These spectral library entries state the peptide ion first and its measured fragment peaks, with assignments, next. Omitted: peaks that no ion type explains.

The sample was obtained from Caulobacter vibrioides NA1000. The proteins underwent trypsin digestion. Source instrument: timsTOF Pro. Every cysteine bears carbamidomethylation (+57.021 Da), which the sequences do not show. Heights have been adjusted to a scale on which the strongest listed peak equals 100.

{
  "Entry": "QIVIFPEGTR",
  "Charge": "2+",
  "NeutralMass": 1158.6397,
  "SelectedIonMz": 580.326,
  "peak_list": [[214.155, 8, "a2"], [242.147, 4, "b2"], [280.146, 4, "y5 2+"], [323.207, 16, "b3-H2O"], [324.189, 25, "b3-NH3"], [333.190, 6, "y3"], [341.218, 16, "b3"], [353.681, 3, "y6 2+"], [436.292, 8, "b4-H2O"], [437.275, 17, "b4-NH3"], [454.304, 4, "b4"], [559.283, 100, "y5"], [583.354, 7, "b5-H2O"], [706.351, 100, "y6"], [819.434, 73, "y7"], [918.502, 79, "y8"], [1031.590, 4, "y9"]]
}
How sure: very high, 99%

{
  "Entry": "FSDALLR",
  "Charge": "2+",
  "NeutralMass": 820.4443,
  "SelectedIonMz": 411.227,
  "peak_list": [[217.096, 7, "b2-H2O"], [256.095, 3, "internal SDA-H2O"], [274.101, 3, "internal SDA"], [300.153, 4, "internal DAL"], [401.289, 11, "y3"], [472.326, 74, "y4"], [570.332, 6, "y5-NH3"], [587.351, 57, "y5"], [656.373, 7, "y6-H2O"], [674.382, 100, "y6"]]
}
How sure: very high, 98%

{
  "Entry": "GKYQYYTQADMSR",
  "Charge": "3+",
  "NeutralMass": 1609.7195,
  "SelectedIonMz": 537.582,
  "peak_list": [[393.191, 85, "y3"], [508.214, 84, "y4"], [579.256, 93, "y5"], [640.311, 57, "b5"], [707.313, 100, "y6"], [803.371, 52, "b6"], [808.361, 35, "y7"]]
}
How sure: very high, 99%